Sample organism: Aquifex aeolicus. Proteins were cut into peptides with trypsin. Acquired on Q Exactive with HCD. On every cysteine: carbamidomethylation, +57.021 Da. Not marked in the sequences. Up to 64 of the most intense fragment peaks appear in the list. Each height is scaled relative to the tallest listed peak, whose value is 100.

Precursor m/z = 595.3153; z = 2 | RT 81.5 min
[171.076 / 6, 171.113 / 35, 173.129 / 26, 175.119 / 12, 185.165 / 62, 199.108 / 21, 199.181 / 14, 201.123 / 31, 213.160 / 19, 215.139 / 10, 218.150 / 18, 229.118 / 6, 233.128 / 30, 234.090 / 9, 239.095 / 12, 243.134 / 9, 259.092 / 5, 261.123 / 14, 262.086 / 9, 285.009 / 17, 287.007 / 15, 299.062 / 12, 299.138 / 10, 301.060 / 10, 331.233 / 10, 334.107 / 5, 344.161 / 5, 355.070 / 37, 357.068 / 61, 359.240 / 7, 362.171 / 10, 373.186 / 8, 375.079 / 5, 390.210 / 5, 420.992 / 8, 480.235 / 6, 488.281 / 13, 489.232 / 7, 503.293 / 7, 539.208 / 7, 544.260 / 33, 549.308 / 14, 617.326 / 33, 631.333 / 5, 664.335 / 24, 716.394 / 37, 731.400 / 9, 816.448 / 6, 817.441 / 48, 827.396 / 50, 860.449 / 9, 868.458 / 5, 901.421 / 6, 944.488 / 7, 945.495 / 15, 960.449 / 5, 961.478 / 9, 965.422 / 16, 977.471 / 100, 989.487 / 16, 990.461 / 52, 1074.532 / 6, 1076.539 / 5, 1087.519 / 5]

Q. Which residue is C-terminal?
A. Arginine, R.

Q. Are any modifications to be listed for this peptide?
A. None to report.

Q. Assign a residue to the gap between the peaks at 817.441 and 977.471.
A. Measured gap 160.030 versus residue mass 160.031: a match to cysteine (C) with carbamidomethylation.

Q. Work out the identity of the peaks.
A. 175.119 y1, 359.240 y3, 488.281 y4, 617.326 y5, 716.394 y6, 817.441 y7, 977.471 y8, 1076.539 y9, 213.160 b2, 960.449 y8-NH3, 480.235 y8-H2O++, 185.165 a2

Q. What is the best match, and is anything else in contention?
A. LVCTVEEAIR
Probability: 0.99

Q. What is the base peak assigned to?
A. The peak at m/z 977.471 is y8: the last 8 residues (CTVEEAIR), charge 1+.

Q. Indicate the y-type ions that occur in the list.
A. y1, y3, y4, y5, y6, y7, y8 and y9.

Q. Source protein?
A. 2-amino-3,7-dideoxy-D-threo-hept-6-ulosonate synthase (aroA', O67506), residues 94 to 103.

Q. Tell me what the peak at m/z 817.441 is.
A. The peak at m/z 817.441 is the ion y7, which here means the last 7 residues (TVEEAIR), charge 1+.